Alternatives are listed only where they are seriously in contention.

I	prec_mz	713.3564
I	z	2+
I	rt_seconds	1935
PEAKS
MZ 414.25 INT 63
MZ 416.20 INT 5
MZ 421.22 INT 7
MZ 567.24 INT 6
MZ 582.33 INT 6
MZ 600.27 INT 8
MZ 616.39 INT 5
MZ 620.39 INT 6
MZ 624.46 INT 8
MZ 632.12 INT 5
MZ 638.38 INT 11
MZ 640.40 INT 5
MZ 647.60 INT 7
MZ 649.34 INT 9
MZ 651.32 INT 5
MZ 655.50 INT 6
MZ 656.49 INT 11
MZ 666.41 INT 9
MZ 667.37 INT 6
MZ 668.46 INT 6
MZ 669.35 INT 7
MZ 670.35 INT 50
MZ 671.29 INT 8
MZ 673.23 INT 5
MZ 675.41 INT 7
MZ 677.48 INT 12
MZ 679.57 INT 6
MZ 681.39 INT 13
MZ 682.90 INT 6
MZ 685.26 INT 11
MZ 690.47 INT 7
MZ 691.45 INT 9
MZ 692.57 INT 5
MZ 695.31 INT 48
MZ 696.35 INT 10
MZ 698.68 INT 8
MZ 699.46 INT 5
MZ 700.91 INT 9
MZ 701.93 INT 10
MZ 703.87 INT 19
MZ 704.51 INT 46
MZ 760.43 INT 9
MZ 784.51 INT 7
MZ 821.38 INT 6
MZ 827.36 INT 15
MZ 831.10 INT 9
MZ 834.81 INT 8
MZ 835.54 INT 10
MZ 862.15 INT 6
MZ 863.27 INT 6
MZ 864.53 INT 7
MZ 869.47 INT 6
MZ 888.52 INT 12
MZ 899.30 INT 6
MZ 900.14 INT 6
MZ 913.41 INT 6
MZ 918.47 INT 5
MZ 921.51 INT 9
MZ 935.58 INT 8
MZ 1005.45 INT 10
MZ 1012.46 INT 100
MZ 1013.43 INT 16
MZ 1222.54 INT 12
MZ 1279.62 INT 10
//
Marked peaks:
- y4, 414.25
- y6, 673.23
- y7, 760.43
- y9, 918.47
- y10, 1005.45
- b4, 421.22
- b7, 666.41
- b9, 913.41
- b10, 1012.46
- b12, 1222.54
- b13, 1279.62
- a7, 638.38
- p-18^2, 704.51
- b10 13C, 1013.43
Best match: GHILSGTSC[+57.0215]VPLGQ 0.90
PTMs: carbamidomethylation on C9
Formula: C60H100N18O20S
Theoretical neutral mass: 1424.7082 Da
Cleavages seen: 8 of 13
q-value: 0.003
Termini: one end was not made by the enzyme
Order not fixed by the main ion series: G1-L4, G6-T7, P11-L12

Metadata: Sample details: run type: standard; material: synthetic tryptic peptide pool. Note that the data were acquired on Orbitrap Fusion ETD with CID fragmentation. MS2 resolution: low (0.5 m/z tolerance). Source: synthetic peptides.